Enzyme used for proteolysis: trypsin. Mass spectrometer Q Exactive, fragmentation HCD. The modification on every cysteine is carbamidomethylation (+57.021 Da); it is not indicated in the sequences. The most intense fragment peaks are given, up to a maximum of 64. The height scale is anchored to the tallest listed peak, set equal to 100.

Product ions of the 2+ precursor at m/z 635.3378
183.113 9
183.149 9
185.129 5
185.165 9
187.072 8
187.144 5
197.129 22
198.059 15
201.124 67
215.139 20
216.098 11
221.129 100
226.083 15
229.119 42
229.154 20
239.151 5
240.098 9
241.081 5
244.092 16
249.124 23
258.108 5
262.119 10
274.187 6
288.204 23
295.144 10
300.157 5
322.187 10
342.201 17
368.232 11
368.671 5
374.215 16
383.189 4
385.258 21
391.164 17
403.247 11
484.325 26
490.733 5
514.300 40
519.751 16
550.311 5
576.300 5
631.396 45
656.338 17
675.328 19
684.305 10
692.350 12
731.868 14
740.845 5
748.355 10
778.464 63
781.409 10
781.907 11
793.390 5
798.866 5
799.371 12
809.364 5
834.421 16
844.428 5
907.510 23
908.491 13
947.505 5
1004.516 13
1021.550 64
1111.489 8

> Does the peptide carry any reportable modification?
No reportable modification.

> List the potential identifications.
TFNEFFVRPL
ID confidence: firm, 99%

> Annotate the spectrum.
221.13: a2; 229.15: y2; 249.12: b2; 368.23: y3-NH3; 385.26: y3; 391.16: int. FNE; 403.25: int. FVR; 484.33: y4; 576.30: y9-NH3²⁺; 631.40: y5; 778.46: y6; 907.51: y7; 1004.52: y8-NH3; 1021.55: y8